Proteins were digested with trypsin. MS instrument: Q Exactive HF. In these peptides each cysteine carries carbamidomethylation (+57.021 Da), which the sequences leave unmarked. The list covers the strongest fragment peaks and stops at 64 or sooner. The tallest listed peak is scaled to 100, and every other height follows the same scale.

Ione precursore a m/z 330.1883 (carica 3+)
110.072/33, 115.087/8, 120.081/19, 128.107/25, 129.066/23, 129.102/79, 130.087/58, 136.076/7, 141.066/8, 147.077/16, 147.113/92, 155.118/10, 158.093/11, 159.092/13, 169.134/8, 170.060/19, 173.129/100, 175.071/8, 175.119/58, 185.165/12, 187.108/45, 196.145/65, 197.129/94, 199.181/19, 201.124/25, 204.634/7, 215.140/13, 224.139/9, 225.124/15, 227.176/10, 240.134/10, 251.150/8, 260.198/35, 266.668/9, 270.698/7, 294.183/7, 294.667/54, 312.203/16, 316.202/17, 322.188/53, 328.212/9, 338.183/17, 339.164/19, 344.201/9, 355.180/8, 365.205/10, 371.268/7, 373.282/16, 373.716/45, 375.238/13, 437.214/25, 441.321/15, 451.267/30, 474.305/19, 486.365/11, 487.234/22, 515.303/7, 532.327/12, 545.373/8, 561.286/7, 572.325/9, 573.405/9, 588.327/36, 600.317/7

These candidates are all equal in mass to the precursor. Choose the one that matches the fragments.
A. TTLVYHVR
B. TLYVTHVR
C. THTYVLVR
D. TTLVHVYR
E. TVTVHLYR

Chosen: E (TVTVHLYR). Number of matched b and y ions: 1 for A, 2 for B, 1 for C, 2 for D and 7 for E.

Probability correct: 90%
Labelled peaks:
  110.072 Imm-H
  136.076 Imm-Y
  158.093 y1-NH3
  173.129 a2
  175.119 y1
  201.124 b2
  294.667 y4^2
  338.183 y2
  344.201 y5^2
  451.267 y3
  588.327 y4